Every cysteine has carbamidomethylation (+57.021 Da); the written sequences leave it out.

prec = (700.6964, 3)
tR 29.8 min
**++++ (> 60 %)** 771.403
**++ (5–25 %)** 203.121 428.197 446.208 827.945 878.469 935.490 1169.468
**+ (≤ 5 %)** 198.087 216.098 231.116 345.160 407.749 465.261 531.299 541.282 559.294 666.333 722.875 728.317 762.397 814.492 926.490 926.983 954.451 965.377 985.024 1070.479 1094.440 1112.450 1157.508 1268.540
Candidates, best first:
- MVNTIPIGETDDGREVVVR (prob. 0.99)
Mods: none
Elemental formula: C88H150N26O31S
Share of listed intensity explained: 92%
Cleavages seen: 9 of 18
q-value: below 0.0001
Protein match: DNA topoisomerase 1 (topA, A0A0D8FUM1)
Position in protein: 617-635
Order not fixed by the main ion series: G8-D11, G13-R19
Explained peaks:
198.087  internal NT-H2O
203.121  a2
216.098  internal NT
231.116  b2
345.160  b3
407.749  y7(2+)
428.197  b4-H2O
446.208  b4
465.261  y8(2+)
531.299  a5
541.282  b5-H2O
559.294  b5
666.333  y12(2+)
722.875  y13(2+)
762.397  y14-H2O(2+)
771.403  y14(2+)
814.492  y7
827.945  y15(2+)
878.469  y16(2+)
926.490  y17-H2O(2+)
926.983  y17-NH3(2+)
935.490  y17(2+)
985.024  y18(2+)

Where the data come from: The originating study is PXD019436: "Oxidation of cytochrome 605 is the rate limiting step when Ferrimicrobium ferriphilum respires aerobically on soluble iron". The material is from Ferrimicrobium acidiphilum DSM 19497. Experimental condition: strain: DSM 19497; material: cells. Protein digestion was performed with trypsin. Spectra were acquired by HCD fragmentation; the instrument was Orbitrap Fusion.